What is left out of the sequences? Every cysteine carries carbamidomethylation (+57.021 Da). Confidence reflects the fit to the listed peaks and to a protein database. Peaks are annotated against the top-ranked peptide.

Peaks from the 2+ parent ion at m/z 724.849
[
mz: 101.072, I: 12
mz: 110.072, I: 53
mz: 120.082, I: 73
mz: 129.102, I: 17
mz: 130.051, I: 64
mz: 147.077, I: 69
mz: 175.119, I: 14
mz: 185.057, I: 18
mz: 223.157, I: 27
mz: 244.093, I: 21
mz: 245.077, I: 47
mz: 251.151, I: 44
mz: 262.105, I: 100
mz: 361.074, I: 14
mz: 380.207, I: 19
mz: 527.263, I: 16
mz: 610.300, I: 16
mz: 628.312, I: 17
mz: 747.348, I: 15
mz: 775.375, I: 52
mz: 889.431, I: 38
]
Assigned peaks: y2 at 262.105, immonium F at 120.082, y1 at 147.077, y1-NH3 at 130.051, immonium H at 110.072, b6 at 775.375, y2-NH3 at 245.077, b2 at 251.151, b7 at 889.431, a2 at 223.157, y2-H2O at 244.093, b3-H2O at 380.207, b5 at 628.312, b5-H2O at 610.300, b4 at 527.263, immonium Q at 101.072
Top candidate: HIFETFNNALDQ (prob. 99%)
Mods: none | Chemical formula: C65H93N17O21 | Calculated mass: 1447.6732 Da | Intensity explained: 90% | Bonds covered: 7 of 11 | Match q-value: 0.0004 | Neutral mass: 1447.683 Da | Order not fixed by the main ion series: H1-I2, F3-E4, N8-L10

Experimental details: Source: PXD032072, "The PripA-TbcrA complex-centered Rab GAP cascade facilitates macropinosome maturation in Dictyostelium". The sample was obtained from Dictyostelium discoideum. The peptides result from digestion with trypsin. Acquisition: HCD on Q Exactive.